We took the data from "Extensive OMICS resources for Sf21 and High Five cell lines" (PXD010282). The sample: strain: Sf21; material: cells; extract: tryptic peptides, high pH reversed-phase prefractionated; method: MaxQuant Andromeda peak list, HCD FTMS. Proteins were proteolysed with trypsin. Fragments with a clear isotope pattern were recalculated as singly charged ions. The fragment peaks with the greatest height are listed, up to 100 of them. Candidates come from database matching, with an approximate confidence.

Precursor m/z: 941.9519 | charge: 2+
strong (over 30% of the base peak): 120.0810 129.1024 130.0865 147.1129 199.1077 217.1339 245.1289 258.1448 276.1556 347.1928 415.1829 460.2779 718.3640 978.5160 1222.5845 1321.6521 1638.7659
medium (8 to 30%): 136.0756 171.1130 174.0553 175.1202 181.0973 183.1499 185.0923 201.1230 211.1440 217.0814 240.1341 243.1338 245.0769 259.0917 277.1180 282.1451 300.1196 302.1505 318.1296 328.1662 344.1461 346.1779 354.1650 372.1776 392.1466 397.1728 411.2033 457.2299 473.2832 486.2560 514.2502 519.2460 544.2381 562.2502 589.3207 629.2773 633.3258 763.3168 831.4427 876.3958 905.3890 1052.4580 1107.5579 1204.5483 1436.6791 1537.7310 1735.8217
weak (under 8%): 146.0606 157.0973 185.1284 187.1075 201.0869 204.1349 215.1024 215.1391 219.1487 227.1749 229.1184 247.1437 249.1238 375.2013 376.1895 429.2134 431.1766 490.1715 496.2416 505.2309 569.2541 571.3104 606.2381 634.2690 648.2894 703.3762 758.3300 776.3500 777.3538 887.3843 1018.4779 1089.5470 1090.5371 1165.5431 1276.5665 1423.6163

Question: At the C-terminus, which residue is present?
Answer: K, lysine.

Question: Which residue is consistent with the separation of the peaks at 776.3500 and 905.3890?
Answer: The gap equals 129.0390 and corresponds to glutamate (E), which has a residue mass of 129.0426.

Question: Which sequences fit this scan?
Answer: FPTTDVDEFLEELAEK 0.99

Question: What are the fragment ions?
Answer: 147.1129 is y1; 276.1556 is y2; 347.1928 is y3; 460.2779 is y4; 589.3207 is y5; 718.3640 is y6; 831.4427 is y7; 978.5160 is y8; 1107.5579 is y9; 1222.5845 is y10; 1321.6521 is y11; 1436.6791 is y12; 1537.7310 is y13; 1638.7659 is y14; 1735.8217 is y15; 245.1289 is b2; 346.1779 is b3; 562.2502 is b5; 776.3500 is b7; 905.3890 is b8; 1052.4580 is b9; 1165.5431 is b10; 1423.6163 is b12; 129.1024 is y1-H2O; 130.0865 is y1-NH3; 258.1448 is y2-H2O; 571.3104 is y5-H2O; 1089.5470 is y9-H2O; 1090.5371 is y9-NH3; 328.1662 is b3-H2O; 429.2134 is b4-H2O; 544.2381 is b5-H2O; 758.3300 is b7-H2O; 887.3843 is b8-H2O; 1276.5665 is b11-H2O; 217.1339 is a2; 171.1130 is PT-CO internal; 181.0973 is PT-H2O internal; 185.1284 is LA internal; 187.1075 is DV-CO internal; 199.1077 is PT internal; 201.0869 is AE internal; 215.1024 is DV internal; 215.1391 is LE-CO internal; 217.0814 is TD internal; 243.1338 is LE internal; 245.0769 is DE internal; 249.1238 is EF-CO internal; 259.0917 is EE internal; 277.1180 is EF internal; 300.1196 is TTD-H2O internal; 318.1296 is TTD internal; 344.1461 is VDE internal; 354.1650 is LEE-H2O internal; 372.1776 is LEE internal; 392.1466 is DEF internal; 415.1829 is PTTD internal; 431.1766 is TDVD internal; 505.2309 is DEFL internal; 514.2502 is PTTDV internal; 519.2460 is EFLE internal; 629.2773 is PTTDVD internal; 120.0810 is imm(F)

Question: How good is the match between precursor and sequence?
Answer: With a calculated m/z of 941.9515, the error comes to +0.5 ppm.

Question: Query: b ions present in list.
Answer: b2, b3, b5, b7, b8, b9, b10 and b12.

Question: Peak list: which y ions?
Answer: y1, y2, y3, y4, y5, y6, y7, y8, y9, y10, y11, y12, y13, y14 and y15.